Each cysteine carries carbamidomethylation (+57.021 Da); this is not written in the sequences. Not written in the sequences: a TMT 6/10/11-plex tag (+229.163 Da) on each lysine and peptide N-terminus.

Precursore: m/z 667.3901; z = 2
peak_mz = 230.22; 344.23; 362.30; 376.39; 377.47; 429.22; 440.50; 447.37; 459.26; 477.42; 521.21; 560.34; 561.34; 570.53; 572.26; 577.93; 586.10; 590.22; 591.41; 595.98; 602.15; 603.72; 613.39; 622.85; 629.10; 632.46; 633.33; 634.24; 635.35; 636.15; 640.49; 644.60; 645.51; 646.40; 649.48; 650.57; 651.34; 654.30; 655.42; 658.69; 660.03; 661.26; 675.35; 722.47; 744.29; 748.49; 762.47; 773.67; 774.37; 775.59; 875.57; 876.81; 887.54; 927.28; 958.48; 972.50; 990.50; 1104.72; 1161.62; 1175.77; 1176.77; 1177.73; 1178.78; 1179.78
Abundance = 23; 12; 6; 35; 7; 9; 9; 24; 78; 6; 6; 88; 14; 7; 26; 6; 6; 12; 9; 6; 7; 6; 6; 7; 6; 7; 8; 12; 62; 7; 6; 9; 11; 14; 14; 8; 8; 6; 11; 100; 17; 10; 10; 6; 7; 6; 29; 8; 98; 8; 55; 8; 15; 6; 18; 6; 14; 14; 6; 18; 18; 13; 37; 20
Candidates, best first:
1) NDLSDLAK [confident, 99%]
PTMs: only the fixed ones
Calculated monoisotopic mass: 1332.7655 Da
Mass error: +0.1 ppm
Explained intensity: 55%
Cleavages seen: 7 of 7
From protein: Conserved oligomeric Golgi complex subunit 3 (PAPYR_8106, A0ABQ8UBG5)
Taxon: Paratrimastix pyriformis
Ion assignments: 376.39 y1 +K, 447.37 y2 +A, 560.34 y3 +L, 675.35 y4 +D, 762.47 y5 +S, 875.57 y6 +L, 990.50 y7 +D, 344.23 b1 +N, 459.26 b2 +D, 572.26 b3 +L, 774.37 b5 +SD, 887.54 b6 +L, 958.48 b7 +A, 972.50 y7-H2O, 429.22 y2-H2O or y6-H2O 2+, 658.69 precursor-H2O 2+, 377.47 y1 13C, 561.34 y3 13C

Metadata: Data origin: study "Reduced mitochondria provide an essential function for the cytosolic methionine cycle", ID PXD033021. The sample analysed here came from Paratrimastix pyriformis. Conditions of this sample: material: cells; tmt channels: differential centrifugation subcellular fractions (LOPIT). Proteins were proteolysed with trypsin. Instrument: Orbitrap Fusion; fragmentation: CID. Fragment tolerance: 0.5 m/z.